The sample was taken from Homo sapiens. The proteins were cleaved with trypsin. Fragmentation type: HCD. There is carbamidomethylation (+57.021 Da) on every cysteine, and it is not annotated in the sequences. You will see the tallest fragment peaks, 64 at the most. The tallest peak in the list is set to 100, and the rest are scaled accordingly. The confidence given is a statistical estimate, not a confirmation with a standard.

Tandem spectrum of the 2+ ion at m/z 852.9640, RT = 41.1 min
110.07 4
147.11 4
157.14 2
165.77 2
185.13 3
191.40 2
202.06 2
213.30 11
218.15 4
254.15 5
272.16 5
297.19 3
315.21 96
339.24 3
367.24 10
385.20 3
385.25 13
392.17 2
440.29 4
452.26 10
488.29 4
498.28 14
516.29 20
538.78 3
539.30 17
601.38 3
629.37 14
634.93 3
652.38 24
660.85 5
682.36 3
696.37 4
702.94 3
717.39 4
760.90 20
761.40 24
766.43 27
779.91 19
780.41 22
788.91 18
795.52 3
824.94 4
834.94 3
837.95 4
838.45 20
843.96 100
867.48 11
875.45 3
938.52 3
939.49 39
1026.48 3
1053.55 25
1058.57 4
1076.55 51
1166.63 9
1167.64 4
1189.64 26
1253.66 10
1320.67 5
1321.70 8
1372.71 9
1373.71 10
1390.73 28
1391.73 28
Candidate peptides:
  ALSLMLHTADISHPAK: 99%
Monoisotopic mass: 1703.9029 Da; Mass error: +6.2 ppm; Protein match: Dual specificity calcium/calmodulin-dependent 3',5'-cyclic nucleotide phosphodiesterase 1C (PDE1C, Q14123); Protein's organism: Homo sapiens; Precursor neutral mass: 1703.913 Da
Fragment ions:
m/z 147.11: y1
m/z 218.15: y2
m/z 315.21: y3
m/z 452.26: y4
m/z 539.30: y5
m/z 652.38: y6
m/z 838.45: y8
m/z 939.49: y9
m/z 1076.55: y10
m/z 538.78: y10(2+)
m/z 1189.64: y11
m/z 1320.67: y12
m/z 660.85: y12(2+)
m/z 717.39: y13(2+)
m/z 760.90: y14(2+)
m/z 185.13: b2
m/z 272.16: b3
m/z 385.25: b4
m/z 516.29: b5
m/z 629.37: b6
m/z 766.43: b7
m/z 867.48: b8
m/z 938.52: b9
m/z 1053.55: b10
m/z 1166.63: b11
m/z 1253.66: b12
m/z 1390.73: b13
m/z 779.91: b15(2+)
m/z 297.19: y3-H2O
m/z 254.15: b3-H2O
m/z 367.24: b4-H2O
m/z 498.28: b5-H2O
m/z 1372.71: b13-H2O
m/z 157.14: a2
m/z 488.29: a5
m/z 601.38: a6
m/z 843.96: p-H2O(2+)
m/z 110.07: immonium H
m/z 761.40: y14(2+) M+1
m/z 780.41: b15(2+) M+1
m/z 1373.71: b13-H2O M+1